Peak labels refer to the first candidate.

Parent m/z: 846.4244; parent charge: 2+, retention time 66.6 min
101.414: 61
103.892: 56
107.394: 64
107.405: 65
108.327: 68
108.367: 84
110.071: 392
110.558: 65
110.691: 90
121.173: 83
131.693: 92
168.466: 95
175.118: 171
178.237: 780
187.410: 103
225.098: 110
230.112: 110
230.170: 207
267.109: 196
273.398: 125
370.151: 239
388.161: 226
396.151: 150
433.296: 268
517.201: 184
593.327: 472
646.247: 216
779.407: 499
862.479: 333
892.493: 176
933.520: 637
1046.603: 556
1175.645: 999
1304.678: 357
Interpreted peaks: 175.118 (y1 +R) | 862.479 (y8) | 933.520 (y9 +A) | 1046.603 (y10 +I) | 1175.645 (y11 +E) | 1304.678 (y12 +E) | 388.161 (b3 +YSH) | 517.201 (b4 +E) | 646.247 (b5 +E) | 370.151 (b3-H2O) | 225.098 (int. SH) | 267.109 (int. HE) | 396.151 (int. HEE) | 110.071 (immonium H)
Putative peptide: YSHEEIAMATVTALR, probability 90%
PTMs: none | Calculated monoisotopic mass: 1690.8349 Da | Precursor mass error: -0.4 ppm | Protein's organism: Felis catus | Precursor neutral mass: 1690.834 Da

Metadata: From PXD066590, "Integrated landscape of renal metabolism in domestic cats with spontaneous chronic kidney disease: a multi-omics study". The origin of the sample is Felis catus. Conditions of this sample: material: kidney medulla. Peptides were produced with trypsin as the protease. Spectra were acquired on Orbitrap Fusion Lumos.